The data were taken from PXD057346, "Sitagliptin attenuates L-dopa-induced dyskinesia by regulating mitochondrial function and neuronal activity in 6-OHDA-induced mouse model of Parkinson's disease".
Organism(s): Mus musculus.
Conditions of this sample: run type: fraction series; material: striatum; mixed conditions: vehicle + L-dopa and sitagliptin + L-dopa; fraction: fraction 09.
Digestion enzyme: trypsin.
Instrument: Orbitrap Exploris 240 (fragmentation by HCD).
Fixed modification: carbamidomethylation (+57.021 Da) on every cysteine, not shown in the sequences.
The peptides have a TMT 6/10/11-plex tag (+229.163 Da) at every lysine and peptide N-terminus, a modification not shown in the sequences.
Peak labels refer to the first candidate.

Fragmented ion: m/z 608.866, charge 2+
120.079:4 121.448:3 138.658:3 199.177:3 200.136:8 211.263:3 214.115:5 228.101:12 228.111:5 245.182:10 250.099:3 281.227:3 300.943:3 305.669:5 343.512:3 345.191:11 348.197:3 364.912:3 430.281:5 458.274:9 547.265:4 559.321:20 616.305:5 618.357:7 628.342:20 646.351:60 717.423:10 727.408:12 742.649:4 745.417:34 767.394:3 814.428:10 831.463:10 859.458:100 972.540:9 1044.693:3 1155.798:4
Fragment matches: 245.182 (y(2) +LL), 345.191 (b(1) +D), 458.274 (b(2) +L), 559.321 (b(3) +T), 646.351 (b(4) +S), 745.417 (b(5) +V), 859.458 (b(6) +N), 972.540 (b(7) +I), 628.342 (b(4)-H2O), 727.408 (b(5)-H2O), 430.281 (a(2)), 618.357 (a(4)), 717.423 (a(5)), 831.463 (a(6)), 214.115 (internal VN)
Putative peptide: DLTSVNILL, probability 0.99
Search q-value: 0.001 | Neutral mass: 1215.717 Da | Peptide ends: one end was not made by the enzyme